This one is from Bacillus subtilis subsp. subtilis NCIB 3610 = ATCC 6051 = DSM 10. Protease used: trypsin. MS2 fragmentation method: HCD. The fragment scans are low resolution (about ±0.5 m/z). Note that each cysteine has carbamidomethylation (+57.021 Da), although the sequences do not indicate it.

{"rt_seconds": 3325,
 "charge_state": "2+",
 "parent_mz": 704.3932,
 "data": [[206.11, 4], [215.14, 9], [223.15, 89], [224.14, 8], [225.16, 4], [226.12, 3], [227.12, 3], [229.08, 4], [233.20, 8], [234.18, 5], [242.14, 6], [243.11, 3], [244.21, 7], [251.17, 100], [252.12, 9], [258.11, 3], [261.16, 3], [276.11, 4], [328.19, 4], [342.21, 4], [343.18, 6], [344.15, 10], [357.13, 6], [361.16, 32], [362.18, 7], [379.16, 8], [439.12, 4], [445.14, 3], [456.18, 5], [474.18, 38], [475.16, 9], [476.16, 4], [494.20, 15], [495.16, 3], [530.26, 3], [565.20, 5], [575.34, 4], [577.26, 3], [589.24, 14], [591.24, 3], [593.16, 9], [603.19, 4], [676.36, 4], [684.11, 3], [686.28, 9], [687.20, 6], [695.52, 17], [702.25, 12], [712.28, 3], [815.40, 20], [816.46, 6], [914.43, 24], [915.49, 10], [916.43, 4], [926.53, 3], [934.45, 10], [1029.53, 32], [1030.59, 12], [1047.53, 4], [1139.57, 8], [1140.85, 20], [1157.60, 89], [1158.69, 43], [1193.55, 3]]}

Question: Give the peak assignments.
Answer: y2 +WR 361.16, y3 +I 474.18, y4 +D 589.24, y5 +L 702.25, y6 +L 815.40, y7 +V 914.43, y8 +D 1029.53, y9 +Q 1157.60, b2 +HL 251.17, b3 +Q 379.16, b4 +D 494.20, b5 +V 593.16, b8 +LLD 934.45, b9 +I 1047.53, y2-17 344.15, y3-18 456.18, y9-18 1139.57, b2-18 233.20, b5-18 575.34, a2 223.15, prec-18^2 695.52, y3+i 475.16, b4+i 495.16, y6+i 816.46, y7+i 915.49, y8+i 1030.59, y9+i 1158.69

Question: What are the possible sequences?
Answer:
1. HLQDVLLDIWR [confident, 99%]